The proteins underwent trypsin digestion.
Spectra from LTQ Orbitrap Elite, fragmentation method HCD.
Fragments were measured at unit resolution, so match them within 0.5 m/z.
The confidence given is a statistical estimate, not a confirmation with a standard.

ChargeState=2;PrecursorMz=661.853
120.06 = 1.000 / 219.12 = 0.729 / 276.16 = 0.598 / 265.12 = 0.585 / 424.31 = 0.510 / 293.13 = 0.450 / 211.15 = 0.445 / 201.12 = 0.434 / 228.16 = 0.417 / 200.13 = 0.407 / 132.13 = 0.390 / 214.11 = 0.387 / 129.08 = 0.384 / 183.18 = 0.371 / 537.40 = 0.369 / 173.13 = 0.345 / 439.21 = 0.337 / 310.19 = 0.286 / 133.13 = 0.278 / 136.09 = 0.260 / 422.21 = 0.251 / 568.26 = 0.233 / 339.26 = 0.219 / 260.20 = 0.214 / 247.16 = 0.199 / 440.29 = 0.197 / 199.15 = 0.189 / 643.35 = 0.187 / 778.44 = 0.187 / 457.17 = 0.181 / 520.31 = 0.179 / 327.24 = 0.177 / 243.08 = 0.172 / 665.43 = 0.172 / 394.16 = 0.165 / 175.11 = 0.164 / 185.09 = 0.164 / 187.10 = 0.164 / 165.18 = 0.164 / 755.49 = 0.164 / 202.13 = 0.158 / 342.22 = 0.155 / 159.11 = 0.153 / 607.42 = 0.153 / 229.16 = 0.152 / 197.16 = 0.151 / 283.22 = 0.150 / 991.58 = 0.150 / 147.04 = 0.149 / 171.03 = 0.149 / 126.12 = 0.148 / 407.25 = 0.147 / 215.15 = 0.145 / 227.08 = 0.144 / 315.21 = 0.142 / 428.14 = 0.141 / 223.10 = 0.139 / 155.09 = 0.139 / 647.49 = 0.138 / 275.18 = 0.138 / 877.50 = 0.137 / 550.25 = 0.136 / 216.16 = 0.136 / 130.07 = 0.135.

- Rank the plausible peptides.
  - EYFQPIVNLSL (0.99)

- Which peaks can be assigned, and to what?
  120.06: imm(F); 132.13: y_1; 136.09: imm(Y); 219.12: y_2; 265.12: a_2; 275.18: b_2-18; 293.13: b_2; 422.21: b_3-18; 550.25: b_4-18; 568.26: b_4; 665.43: b_5; 755.49: y_7; 778.44: b_6; 877.50: b_7; 991.58: b_8

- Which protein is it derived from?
  Copper amine oxidase-like N-terminal domain-containing protein (Ccel_3032, B8I8Z2, Ruminiclostridium cellulolyticum), residues 201 to 211.

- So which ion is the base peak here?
  At m/z 120.06: imm(F), corresponding to the immonium ion of phenylalanine.

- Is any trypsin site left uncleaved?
  No missed sites.